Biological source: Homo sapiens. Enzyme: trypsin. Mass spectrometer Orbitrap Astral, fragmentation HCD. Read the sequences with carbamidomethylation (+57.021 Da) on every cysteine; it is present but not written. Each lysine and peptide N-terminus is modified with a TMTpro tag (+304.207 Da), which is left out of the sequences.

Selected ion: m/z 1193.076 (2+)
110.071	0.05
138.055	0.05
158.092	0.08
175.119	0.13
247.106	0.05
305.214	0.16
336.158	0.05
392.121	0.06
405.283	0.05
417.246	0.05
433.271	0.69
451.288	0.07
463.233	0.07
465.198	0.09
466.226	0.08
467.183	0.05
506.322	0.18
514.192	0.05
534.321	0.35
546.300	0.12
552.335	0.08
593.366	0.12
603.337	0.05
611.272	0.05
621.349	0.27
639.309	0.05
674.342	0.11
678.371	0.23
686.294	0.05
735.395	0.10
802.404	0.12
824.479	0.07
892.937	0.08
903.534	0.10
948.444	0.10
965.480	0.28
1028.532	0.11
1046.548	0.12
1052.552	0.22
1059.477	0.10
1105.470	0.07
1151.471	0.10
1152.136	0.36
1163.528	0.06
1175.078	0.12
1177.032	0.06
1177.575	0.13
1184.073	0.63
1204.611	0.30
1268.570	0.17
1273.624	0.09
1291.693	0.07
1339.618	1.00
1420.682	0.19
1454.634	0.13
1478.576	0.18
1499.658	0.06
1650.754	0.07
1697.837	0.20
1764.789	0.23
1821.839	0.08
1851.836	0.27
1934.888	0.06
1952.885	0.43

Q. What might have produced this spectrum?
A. QTSGGPVDASSEYQQELER
Match confidence: near certain, 99%

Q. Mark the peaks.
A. 158.092 (y1-NH3) | 175.119 (y1) | 305.214 (whole tag) | 405.283 (a1) | 417.246 (y3) | 433.271 (b1) | 506.322 (a2) | 534.321 (b2) | 593.366 (a3) | 603.337 (b3-H2O) | 621.349 (b3) | 674.342 (y5) | 678.371 (b4) | 735.395 (b5) | 802.404 (y6) | 948.444 (y7-NH3) | 965.480 (y7) | 1028.532 (b8-H2O) | 1046.548 (b8) | 1163.528 (y9-H2O) | 1184.073 (parent-H2O^2) | 1204.611 (b10) | 1268.570 (y10) | 1273.624 (b11-H2O) | 1339.618 (y11) | 1420.682 (b12) | 1454.634 (y12) | 1650.754 (y14) | 1764.789 (y16) | 1821.839 (b15-H2O) | 1851.836 (y17) | 1934.888 (y18-H2O) | 1952.885 (y18)